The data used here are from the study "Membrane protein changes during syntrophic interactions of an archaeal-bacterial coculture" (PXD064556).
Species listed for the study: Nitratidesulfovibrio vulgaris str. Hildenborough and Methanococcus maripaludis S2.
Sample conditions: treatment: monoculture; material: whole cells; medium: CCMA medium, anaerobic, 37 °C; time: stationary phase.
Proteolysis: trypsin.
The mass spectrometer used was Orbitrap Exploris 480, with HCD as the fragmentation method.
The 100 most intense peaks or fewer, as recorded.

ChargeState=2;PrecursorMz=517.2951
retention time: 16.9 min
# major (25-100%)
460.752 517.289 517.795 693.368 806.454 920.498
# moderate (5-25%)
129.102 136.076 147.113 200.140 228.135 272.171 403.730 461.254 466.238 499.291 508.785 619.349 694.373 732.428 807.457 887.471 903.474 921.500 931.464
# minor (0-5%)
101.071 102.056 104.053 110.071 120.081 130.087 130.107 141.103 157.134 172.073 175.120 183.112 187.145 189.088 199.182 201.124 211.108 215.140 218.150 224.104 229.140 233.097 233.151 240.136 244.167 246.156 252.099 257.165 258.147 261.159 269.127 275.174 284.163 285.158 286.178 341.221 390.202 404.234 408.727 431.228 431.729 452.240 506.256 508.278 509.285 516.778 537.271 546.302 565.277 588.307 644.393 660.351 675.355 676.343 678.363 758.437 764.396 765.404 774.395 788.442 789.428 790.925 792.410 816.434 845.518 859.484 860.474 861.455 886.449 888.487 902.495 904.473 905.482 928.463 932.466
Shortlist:
1. INIFRNEK (prob. 90%)
Explained intensity: 52% | Bond coverage: 7 of 7 | Measured neutral mass: 1032.576 Da | Order not shown by the fragments: none
Fragment matches: 102.056 = imm E, 120.081 = imm F, 129.102 = y1-H2O, 130.087 = y1-NH3, 130.107 = y1-H2O M+1, 147.113 = y1, 200.140 = a2, 211.108 = b2-NH3, 228.135 = b2, 229.140 = b2 M+1, 258.147 = y2-H2O, 261.159 = internal IF, 341.221 = b3, 390.202 = y3, 403.730 = y6++, 404.234 = y6++ M+1, 452.240 = y7-NH3++, 460.752 = y7++, 461.254 = y7++ M+1, 508.785 = precursor-NH3++, 509.285 = precursor-NH3++ M+1, 546.302 = y4, 644.393 = b5, 675.355 = y5-H2O, 676.343 = y5-NH3, 693.368 = y5, 694.373 = y5 M+1, 758.437 = b6, 788.442 = y6-H2O, 789.428 = y6-NH3, 806.454 = y6, 807.457 = y6 M+1, 859.484 = a7, 887.471 = b7, 902.495 = y7-H2O, 903.474 = y7-NH3, 904.473 = y7-NH3 M+1, 920.498 = y7, 921.500 = y7 M+1